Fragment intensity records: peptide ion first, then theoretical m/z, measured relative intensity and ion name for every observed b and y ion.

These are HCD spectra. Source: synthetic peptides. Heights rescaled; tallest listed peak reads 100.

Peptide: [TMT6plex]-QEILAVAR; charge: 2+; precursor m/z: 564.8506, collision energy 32
175.119[100.0] <y1+>
246.156[9.0] <y2+>
345.224[5.0] <y3+>
358.229[31.0] <b1+>
416.262[9.0] <y4+>
487.271[43.0] <b2+>
529.346[17.0] <y5+>
600.355[45.0] <b3+>
642.430[32.0] <y6+>
713.440[52.0] <b4+>
771.472[34.0] <y7+>
784.477[96.0] <b5+>
883.545[47.0] <b6+>
954.582[31.0] <b7+>

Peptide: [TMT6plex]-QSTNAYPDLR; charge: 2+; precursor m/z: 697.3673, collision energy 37
175.119[53.0] <y1+>
288.203[100.0] <y2+>
358.229[27.0] <b1+>
445.261[7.0] <b2+>
500.283[10.0] <y4+>
546.308[5.0] <b3+>
660.351[24.0] <b4+>
731.389[35.0] <b5+>
734.383[5.0] <y6+>
848.426[4.0] <y7+>
894.452[28.0] <b6+>
949.474[5.0] <y8+>
1036.506[22.0] <y9+>
1106.532[28.0] <b8+>

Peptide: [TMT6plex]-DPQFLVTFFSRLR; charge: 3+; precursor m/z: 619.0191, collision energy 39
175.119[29.2] <y1+>
288.203[4.2] <y2+>
345.197[62.5] <b1+>
413.240[8.3] <y6++>
463.764[12.5] <y7++>
513.298[8.3] <y8++>
531.336[4.2] <y4+>
569.840[4.2] <y9++>
570.308[70.8] <b3+>
643.374[8.3] <y10++>
678.405[12.5] <y5+>
717.377[75.0] <b4+>
755.930[100.0] <y12++>
784.427[16.7] <b11++>
825.473[12.5] <y6+>
830.461[33.3] <b5+>
840.969[4.2] <b12++>
926.521[20.8] <y7+>
929.529[8.3] <b6+>
1025.589[8.3] <y8+>

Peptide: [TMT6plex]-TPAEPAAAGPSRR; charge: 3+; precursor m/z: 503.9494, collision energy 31
175.119[18.0] <y1+>
258.156[5.0] <y4++>
286.667[8.0] <y5++>
322.185[8.0] <y6++>
331.218[22.0] <b1+>
357.704[11.0] <y7++>
441.749[100.0] <y9++>
499.308[14.0] <b3+>
506.270[1.0] <y10++>
515.305[10.0] <y4+>
541.789[2.0] <y11++>
572.326[13.0] <y5+>
590.315[43.0] <y12++>
628.350[95.0] <b4+>
643.363[12.0] <y6+>
668.365[16.0] <b12++>
714.401[7.0] <y7+>
725.403[2.0] <b5+>
785.438[3.0] <y8+>
796.440[12.0] <b6+>
867.477[6.0] <b7+>
882.490[4.0] <y9+>
938.514[4.0] <b8+>
995.536[2.0] <b9+>

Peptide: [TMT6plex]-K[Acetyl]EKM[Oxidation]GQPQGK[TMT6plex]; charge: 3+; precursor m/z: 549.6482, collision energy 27
281.182[1.0] <y3++>
329.210[6.0] <b3++>
329.708[94.0] <y4++>
376.276[4.0] <y1+>
402.728[6.0] <b4++>
431.239[4.0] <b5++>
433.297[21.0] <y2+>
495.268[100.0] <b6++>
495.766[41.0] <y7++>
543.794[5.0] <b7++>
561.356[8.0] <y3+>
607.824[8.0] <b8++>
636.334[1.0] <b9++>
657.413[7.0] <b3+>
658.409[96.0] <y4+>
843.489[1.0] <y6+>
861.470[2.0] <b5+>
989.529[21.0] <b6+>
990.524[10.0] <y7+>

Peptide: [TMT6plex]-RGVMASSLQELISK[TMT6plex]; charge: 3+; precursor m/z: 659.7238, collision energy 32
288.700[1.0] <y3++>
372.723[1.0] <b5++>
376.276[35.0] <y1+>
416.239[2.0] <b6++>
459.755[10.0] <b7++>
463.308[68.0] <y2+>
473.792[1.0] <y6++>
516.297[11.0] <b8++>
576.392[50.0] <y3+>
580.326[40.0] <b9++>
644.848[100.0] <b10++>
673.402[10.0] <b4+>
689.476[38.0] <y4+>
701.390[61.0] <b11++>
744.439[4.0] <b5+>
757.932[22.0] <b12++>
801.448[8.0] <b13++>
818.518[20.0] <y5+>
831.471[2.0] <b6+>
918.503[5.0] <b7+>
946.577[8.0] <y6+>
1031.587[8.0] <b8+>
1159.646[4.0] <b9+>
1288.688[6.0] <b10+>
1401.772[2.0] <b11+>

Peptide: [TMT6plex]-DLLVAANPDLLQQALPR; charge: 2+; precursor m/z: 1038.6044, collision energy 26
175.119[3.0] <y1+>
272.172[35.0] <y2+>
345.197[35.0] <b1+>
385.256[10.0] <y3+>
456.293[8.0] <y4+>
458.281[41.0] <b2+>
571.365[86.0] <b3+>
584.352[8.0] <y5+>
670.434[100.0] <b4+>
712.410[9.0] <y6+>
741.471[59.0] <b5+>
812.508[51.0] <b6+>
825.494[6.0] <y7+>
866.509[1.0] <y16++>
926.551[68.0] <b7+>
938.578[43.0] <y8+>
1023.604[2.0] <b8+>
1053.605[3.0] <y9+>
1138.631[18.0] <b9+>
1150.658[49.0] <y10+>
1251.715[3.0] <b10+>
1264.701[20.0] <y11+>
1335.738[19.0] <y12+>
1364.799[3.0] <b11+>
1406.775[30.0] <y13+>
1492.857[1.0] <b12+>
1505.844[14.0] <y14+>
1618.927[3.0] <y15+>
1620.916[1.0] <b13+>
1732.012[2.0] <y16+>
1805.037[2.0] <b15+>

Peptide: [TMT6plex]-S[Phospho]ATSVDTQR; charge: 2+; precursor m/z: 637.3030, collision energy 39
175.119[44.0] <y1+>
303.178[5.0] <y2+>
397.169[13.0] <b1+>
404.225[100.0] <y3+>
468.206[1.0] <b2+>
519.252[7.0] <y4+>
618.321[4.0] <y5+>
656.285[1.0] <b4+>
705.353[11.0] <y6+>
806.400[8.0] <y7+>
870.381[7.0] <b6+>
877.437[13.0] <y8+>